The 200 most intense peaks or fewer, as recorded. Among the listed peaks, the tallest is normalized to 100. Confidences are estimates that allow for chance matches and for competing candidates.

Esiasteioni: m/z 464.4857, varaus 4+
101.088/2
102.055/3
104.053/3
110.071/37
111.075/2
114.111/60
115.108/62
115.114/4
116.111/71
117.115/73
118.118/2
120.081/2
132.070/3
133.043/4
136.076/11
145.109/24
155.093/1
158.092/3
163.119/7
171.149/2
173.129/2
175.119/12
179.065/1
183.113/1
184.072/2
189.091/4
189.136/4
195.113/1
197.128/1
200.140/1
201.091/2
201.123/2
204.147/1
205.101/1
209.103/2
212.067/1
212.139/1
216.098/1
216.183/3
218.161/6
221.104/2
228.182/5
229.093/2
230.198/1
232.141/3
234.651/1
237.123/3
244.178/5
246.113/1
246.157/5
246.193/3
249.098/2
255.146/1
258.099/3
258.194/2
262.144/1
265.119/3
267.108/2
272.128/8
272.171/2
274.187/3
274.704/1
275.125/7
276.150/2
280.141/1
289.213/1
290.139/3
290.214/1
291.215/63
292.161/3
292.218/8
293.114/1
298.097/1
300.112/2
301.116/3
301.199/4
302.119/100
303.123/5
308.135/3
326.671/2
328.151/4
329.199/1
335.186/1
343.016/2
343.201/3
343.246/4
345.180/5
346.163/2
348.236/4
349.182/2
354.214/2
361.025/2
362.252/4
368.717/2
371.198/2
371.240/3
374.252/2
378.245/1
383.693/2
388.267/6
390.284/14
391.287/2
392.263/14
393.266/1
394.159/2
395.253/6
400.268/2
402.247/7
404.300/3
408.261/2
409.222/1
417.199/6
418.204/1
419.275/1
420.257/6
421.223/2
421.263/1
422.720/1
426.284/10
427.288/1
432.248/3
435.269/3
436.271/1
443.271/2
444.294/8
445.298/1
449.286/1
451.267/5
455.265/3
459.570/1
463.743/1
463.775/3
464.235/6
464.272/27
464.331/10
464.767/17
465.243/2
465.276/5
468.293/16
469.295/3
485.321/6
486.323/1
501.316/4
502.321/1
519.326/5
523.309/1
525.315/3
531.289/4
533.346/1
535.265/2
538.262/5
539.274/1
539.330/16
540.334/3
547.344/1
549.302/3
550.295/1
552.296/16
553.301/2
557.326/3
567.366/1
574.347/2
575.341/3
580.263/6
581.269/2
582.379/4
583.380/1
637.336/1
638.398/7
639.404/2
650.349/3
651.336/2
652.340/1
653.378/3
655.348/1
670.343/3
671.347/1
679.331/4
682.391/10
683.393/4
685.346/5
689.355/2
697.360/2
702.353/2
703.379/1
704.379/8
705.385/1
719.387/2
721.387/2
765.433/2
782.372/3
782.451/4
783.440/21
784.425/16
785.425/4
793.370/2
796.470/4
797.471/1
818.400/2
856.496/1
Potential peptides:
* HHAAYVNNLNATEEK[iTRAQ4plex] | almost certain, 99%
Calculated mass: 1853.9142 Da; Matched intensity: 42%; Cleavages seen: 11 of 14; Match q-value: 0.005; Protein match: Superoxide dismutase [Mn], mitochondrial (Sod2, P09671); Organism: Mus musculus; Precursor neutral mass: 1853.914 Da; Stretches of unproven order: N8-N10
Assignments: 102.055: E immonium; 110.071: H immonium; 111.075: H immonium isotope; 114.111: reporter; 115.108: reporter; 115.114: reporter; 116.111: reporter; 117.115: reporter; 118.118: reporter isotope; 136.076: Y immonium; 145.109: whole tag; 209.103: b4++; 274.187: y1-NH3+; 275.125: b2+; 280.141: int HAA; 291.215: y1+; 292.218: y1+ isotope; 328.151: b3-H2O+; 346.163: b3+; 402.247: y2-H2O+; 417.199: b4+; 418.204: b4+ isotope; 420.257: y2+; 421.263: y2+ isotope; 531.289: y3-H2O+; 549.302: y3+; 580.263: b5+; 581.269: b5+ isotope; 650.349: y4+; 651.336: a6+; 652.340: a6+ isotope; 679.331: b6+; 703.379: y5-H2O+; 721.387: y5+; 793.370: b7+; 818.400: y6-NH3+

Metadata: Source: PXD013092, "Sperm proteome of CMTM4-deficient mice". The sample originates from Mus musculus. Experimental condition: material: sperm; itraq mix: Cmtm4 knockout and wild type. Proteins were digested with trypsin. Run on Q Exactive.